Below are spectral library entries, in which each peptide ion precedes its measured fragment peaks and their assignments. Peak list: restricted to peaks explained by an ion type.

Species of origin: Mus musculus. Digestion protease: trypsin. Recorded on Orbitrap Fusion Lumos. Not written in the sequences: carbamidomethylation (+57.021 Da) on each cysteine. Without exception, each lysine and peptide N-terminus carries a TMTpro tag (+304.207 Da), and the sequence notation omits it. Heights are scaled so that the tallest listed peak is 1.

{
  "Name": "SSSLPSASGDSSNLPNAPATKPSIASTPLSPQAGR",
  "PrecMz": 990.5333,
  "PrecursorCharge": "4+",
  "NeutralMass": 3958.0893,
  "peaks": [[167.0821,0.066,"internal PS-H2O"],[175.1202,0.034,"y1"],[185.0936,0.042,"internal PS"],[212.1043,0.186,"internal PN"],[260.0869,0.047,"internal SGD"],[283.1412,0.155,"internal PNA"],[305.2161,0.106,"intact tag"],[347.1222,0.034,"internal SGDS"],[392.2484,0.057,"b1"],[479.2785,0.049,"b2"],[515.2127,0.128,"internal PSASGD"],[528.2933,0.151,"y5"],[548.3028,0.072,"b3-H2O"],[566.3130,0.318,"b3"],[615.3239,0.077,"y6"],[651.4037,0.163,"a4"],[661.3944,0.132,"b4-H2O"],[679.3976,1.000,"b4"],[702.4510,0.156,"internal PATK"],[825.4619,0.290,"y8"],[845.4725,0.051,"b6-H2O"],[863.4826,0.136,"b6"],[907.5375,0.069,"y15++"],[926.5107,0.052,"y9"],[934.5236,0.161,"b7"],[958.0562,0.044,"y16++"],[958.5567,0.070,"y16++ isotope"],[984.5797,0.098,"y17-H2O++"],[1013.5397,0.113,"y10"],[1021.5517,0.084,"b8"],[1033.5975,0.030,"y18-NH3++"],[1042.1084,0.222,"y18++"],[1042.6031,0.374,"y18++ isotope"],[1077.6155,0.047,"y19++"],[1078.1146,0.077,"y19++ isotope"],[1084.5837,0.130,"y11"],[1174.6558,0.041,"y21-NH3++"],[1183.1738,0.125,"y21++"],[1183.6696,0.303,"y21++ isotope"],[1193.6055,0.063,"b10"],[1284.6967,0.037,"y13"],[1381.7524,0.349,"y14"],[1481.7183,0.038,"b13"],[1482.7240,0.040,"b13 isotope"]]
}
Confidence in the match: secure

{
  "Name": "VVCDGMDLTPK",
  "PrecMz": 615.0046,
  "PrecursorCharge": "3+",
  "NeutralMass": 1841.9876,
  "peaks": [[104.0532,0.263,"immonium M"],[161.0753,0.054,"internal GM-CO"],[189.0703,0.061,"internal GM"],[201.1240,0.104,"internal DL-CO"],[215.1396,0.047,"internal LT"],[229.1194,0.030,"internal DL"],[247.0762,0.044,"internal MD"],[274.6913,0.294,"y2++"],[276.0679,0.100,"internal CD"],[304.0963,0.047,"internal DGM"],[305.2155,0.154,"intact tag"],[330.1675,0.058,"internal DLT"],[333.0864,0.099,"internal CDG"],[375.1347,0.038,"internal VCD"],[376.2891,0.123,"a1"],[404.2850,0.559,"b1"],[419.1234,0.033,"internal DGMD"],[451.3220,0.460,"y1"],[475.3600,0.023,"a2"],[503.3543,0.503,"b2"],[548.3746,1.000,"y2"],[635.3912,0.043,"a3"],[649.4229,0.099,"y3"],[663.3870,0.135,"b3"],[778.4100,0.245,"b4"],[835.4337,0.503,"b5"],[938.4815,0.028,"a6"],[966.4728,0.035,"b6"],[1081.5029,0.282,"b7"]]
}
Confidence in the match: secure

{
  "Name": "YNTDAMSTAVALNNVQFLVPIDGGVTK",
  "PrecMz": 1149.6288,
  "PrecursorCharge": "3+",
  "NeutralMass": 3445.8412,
  "peaks": [[104.0533,0.151,"immonium M"],[228.1363,0.094,"internal LN"],[229.0944,0.142,"internal NN"],[276.1352,0.088,"internal QF"],[305.2158,0.053,"intact tag"],[326.1727,0.070,"internal PID"],[328.1624,0.115,"internal NNV"],[342.1786,0.089,"internal LNN"],[389.2195,0.087,"internal QFL"],[413.2189,0.049,"internal ALNN"],[441.2469,0.046,"internal LNNV"],[451.3209,0.263,"y1"],[468.2777,0.127,"b1"],[539.2875,0.045,"internal PIDGGV"],[545.8236,0.072,"y8++"],[552.3702,0.427,"y2"],[582.3316,0.083,"b2"],[651.4453,0.077,"y3"],[708.4557,0.087,"y4"],[765.4820,0.386,"y5"],[798.3992,0.379,"b4"],[869.4363,0.698,"b5"],[880.5107,0.227,"y6"],[1000.4777,0.400,"b6"],[1069.5107,0.077,"b7-H2O"],[1072.6331,0.059,"y8-H2O"],[1087.5084,0.171,"b7"],[1090.6489,1.000,"y8"],[1170.5479,0.139,"b8-H2O"],[1188.5548,0.146,"b8"],[1189.7030,0.136,"y9"],[1241.5863,0.136,"b9-H2O"],[1242.5729,0.088,"b9-NH3"],[1259.5972,0.289,"b9"],[1302.8009,0.049,"y10"],[1358.6703,0.311,"b10"],[1429.7101,0.180,"b11"],[1542.8041,0.057,"b12"]]
}
Confidence in the match: secure

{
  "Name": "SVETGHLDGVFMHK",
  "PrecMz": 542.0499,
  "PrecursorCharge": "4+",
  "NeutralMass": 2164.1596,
  "peaks": [[102.0552,0.054,"immonium E"],[104.0533,0.074,"immonium M"],[110.0717,1.000,"immonium H"],[120.0812,0.212,"immonium F"],[167.0940,0.049,"internal GH-CO"],[195.0880,0.026,"internal GH"],[223.1581,0.018,"internal HL-CO"],[251.1518,0.018,"internal HL"],[272.1264,0.034,"internal DGV"],[286.1416,0.027,"internal LDG"],[294.6942,0.164,"y2++"],[296.1375,0.023,"internal TGH"],[305.2157,0.084,"intact tag"],[360.2172,0.023,"y3++"],[392.2477,0.099,"b1"],[423.2036,0.017,"internal GHLD"],[433.7515,0.023,"y4++"],[451.3218,0.297,"y1"],[458.2481,0.194,"b6++"],[463.3171,0.026,"a2"],[473.3100,0.027,"b2-H2O"],[491.3162,0.104,"b2"],[511.7991,0.020,"y6++"],[514.7921,0.041,"b7++"],[569.3056,0.020,"y7++"],[572.3037,0.145,"b8++"],[588.3810,0.180,"y2"],[591.8120,0.015,"b9-H2O++"],[600.8152,0.289,"b9++"],[620.3596,0.115,"b3"],[625.8553,0.018,"y8++"],[650.3510,0.058,"b10++"],[719.4217,0.057,"y3"],[721.4109,0.086,"b4"],[760.4156,0.056,"b5-H2O"],[778.4279,0.256,"b5"],[866.4852,0.042,"y4"]]
}
Confidence in the match: secure

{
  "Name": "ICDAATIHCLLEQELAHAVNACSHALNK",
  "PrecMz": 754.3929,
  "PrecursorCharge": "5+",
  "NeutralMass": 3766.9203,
  "peaks": [[101.0715,0.065,"immonium Q"],[102.0557,0.078,"immonium E"],[110.0717,1.000,"immonium H"],[209.1056,0.066,"internal AH"],[258.1095,0.035,"internal EQ"],[298.0981,0.044,"internal HC"],[418.3015,0.090,"b1"],[443.7784,0.043,"y5++"],[451.3210,0.267,"y1"],[565.3661,0.277,"y2"],[659.8438,0.056,"y9++"],[673.8331,0.119,"b9++"],[678.4492,0.222,"y3"],[693.3583,0.160,"b3"],[730.3774,0.123,"b10++"],[744.8997,0.069,"y11++"],[749.4895,0.138,"y4"],[764.3964,0.094,"b4"],[786.9185,0.110,"b11++"],[835.4338,0.140,"b5"],[851.4373,0.071,"b12++"],[851.9394,0.100,"b12++ isotope"],[915.4743,0.044,"b13++"],[918.4650,0.124,"b6-H2O"],[936.4830,0.117,"b6"],[979.9907,0.100,"b14++"],[1031.5548,0.087,"b7-H2O"],[1036.5327,0.063,"b15++"],[1049.5717,0.049,"b7"]]
}
Confidence in the match: secure